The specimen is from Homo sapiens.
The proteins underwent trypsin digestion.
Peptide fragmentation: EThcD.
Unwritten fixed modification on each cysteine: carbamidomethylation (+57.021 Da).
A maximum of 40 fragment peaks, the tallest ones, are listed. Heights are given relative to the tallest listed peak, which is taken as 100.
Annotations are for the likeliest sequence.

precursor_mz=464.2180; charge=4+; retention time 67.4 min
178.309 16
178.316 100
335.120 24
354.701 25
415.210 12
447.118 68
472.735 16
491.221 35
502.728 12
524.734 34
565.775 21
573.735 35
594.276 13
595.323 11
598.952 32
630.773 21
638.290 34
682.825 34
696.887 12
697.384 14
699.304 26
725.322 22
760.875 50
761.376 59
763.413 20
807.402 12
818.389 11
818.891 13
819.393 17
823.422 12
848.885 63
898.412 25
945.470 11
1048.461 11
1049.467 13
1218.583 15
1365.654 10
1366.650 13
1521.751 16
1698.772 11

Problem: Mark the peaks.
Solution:
c3 335.120
y5 2+ 354.701
z7 2+ 472.735
c4 491.221
c8 2+ 524.734
z8 2+ 565.775
b9 2+ 573.735
z4 595.323
c10 2+ 630.773
c5 638.290
z10 2+ 682.825
c11 2+ 699.304
c6 725.322
z11 2+ 760.875
z11 2+ isotope 761.376
z6 807.402
z12 2+ 818.389
z12 2+ isotope 818.891
z12 2+ 2nd isotope 819.393
y6 823.422
c13 2+ 848.885
z7+H 945.470
c8 1048.461
c8 isotope 1049.467
z9+H 1218.583
z10+H 1365.654
z10+H isotope 1366.650
z11+H 1521.751

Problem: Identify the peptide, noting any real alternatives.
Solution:
* DSDRFSWHDPHLWR (confidence 99%)

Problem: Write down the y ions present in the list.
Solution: y5 and y6.

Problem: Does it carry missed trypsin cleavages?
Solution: Count: 1. Location: after R4.

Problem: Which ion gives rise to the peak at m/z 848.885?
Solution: The signal at m/z 848.885 is annotated c13 2+: the first 13 residues (DSDRFSWHDPHLW), charge 2+.